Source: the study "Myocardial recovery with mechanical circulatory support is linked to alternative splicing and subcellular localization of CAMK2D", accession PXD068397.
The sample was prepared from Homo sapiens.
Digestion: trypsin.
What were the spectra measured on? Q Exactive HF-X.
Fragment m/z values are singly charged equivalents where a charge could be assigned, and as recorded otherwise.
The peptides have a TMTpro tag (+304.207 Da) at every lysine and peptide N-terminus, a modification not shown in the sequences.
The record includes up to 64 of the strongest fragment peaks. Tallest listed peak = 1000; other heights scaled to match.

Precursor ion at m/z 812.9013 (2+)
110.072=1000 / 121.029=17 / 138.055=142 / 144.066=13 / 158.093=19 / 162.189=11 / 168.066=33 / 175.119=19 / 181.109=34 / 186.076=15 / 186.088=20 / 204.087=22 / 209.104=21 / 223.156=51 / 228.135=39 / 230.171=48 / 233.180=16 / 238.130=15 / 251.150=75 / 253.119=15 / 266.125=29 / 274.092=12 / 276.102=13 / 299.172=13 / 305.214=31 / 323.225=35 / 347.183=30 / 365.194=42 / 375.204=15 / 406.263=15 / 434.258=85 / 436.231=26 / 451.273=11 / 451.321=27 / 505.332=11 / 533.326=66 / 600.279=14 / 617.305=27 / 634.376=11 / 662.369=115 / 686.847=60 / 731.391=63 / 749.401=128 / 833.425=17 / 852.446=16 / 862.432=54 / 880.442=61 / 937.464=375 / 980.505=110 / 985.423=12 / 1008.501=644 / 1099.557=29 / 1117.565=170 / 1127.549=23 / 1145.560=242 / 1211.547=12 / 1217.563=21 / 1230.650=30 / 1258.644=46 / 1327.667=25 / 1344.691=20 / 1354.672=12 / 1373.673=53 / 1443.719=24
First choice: EVESMGAHLNAY - 99%
PTMs: only the fixed ones; Molecular formula: C64[13C]7H110N16[15N]2O23S; Calculated monoisotopic mass: 1623.7887 Da; Error: -0.4 ppm; Explained intensity: 85%; Bonds covered: 11 of 11; From protein: Cytochrome b-c1 complex subunit 1, mitochondrial (UQCRC1, P31930); Residues: 112-123; Taxon: Homo sapiens; Specificity: one end was not made by the enzyme; Order taken from the database: none
Annotation:
110.072=1000 (imm H) / 121.029=17 (unassigned) / 138.055=142 (unassigned) / 144.066=13 (unassigned) / 158.093=19 (internal NA-CO) / 162.189=11 (unassigned) / 168.066=33 (unassigned) / 175.119=19 (unassigned) / 181.109=34 (internal AH-CO) / 186.076=15 (unassigned) / 186.088=20 (internal NA) / 204.087=22 (unassigned) / 209.104=21 (internal AH) / 223.156=51 (internal HL-CO) / 228.135=39 (internal LN) / 230.171=48 (unassigned) / 233.180=16 (unassigned) / 238.130=15 (unassigned) / 251.150=75 (internal HL) / 253.119=15 (y2) / 266.125=29 (internal GAH) / 274.092=12 (unassigned) / 276.102=13 (internal SMG) / 299.172=13 (internal LNA) / 305.214=31 (tag ion) / 323.225=35 (unassigned) / 347.183=30 (unassigned) / 365.194=42 (internal HLN) / 375.204=15 (unassigned) / 406.263=15 (a1) / 434.258=85 (b1) / 436.231=26 (internal AHLN) / 451.273=11 (unassigned) / 451.321=27 (unassigned) / 505.332=11 (a2) / 533.326=66 (b2) / 600.279=14 (y5-NH3) / 617.305=27 (y5) / 634.376=11 (a3) / 662.369=115 (b3) / 686.847=60 (b10++) / 731.391=63 (b4-H2O) / 749.401=128 (b4) / 833.425=17 (unassigned) / 852.446=16 (a5) / 862.432=54 (b5-H2O) / 880.442=61 (b5) / 937.464=375 (b6) / 980.505=110 (a7) / 985.423=12 (unassigned) / 1008.501=644 (b7) / 1099.557=29 (unassigned) / 1117.565=170 (a8) / 1127.549=23 (b8-H2O) / 1145.560=242 (b8) / 1211.547=12 (unassigned) / 1217.563=21 (unassigned) / 1230.650=30 (a9) / 1258.644=46 (b9) / 1327.667=25 (unassigned) / 1344.691=20 (unassigned) / 1354.672=12 (b10-H2O) / 1373.673=53 (unassigned) / 1443.719=24 (b11)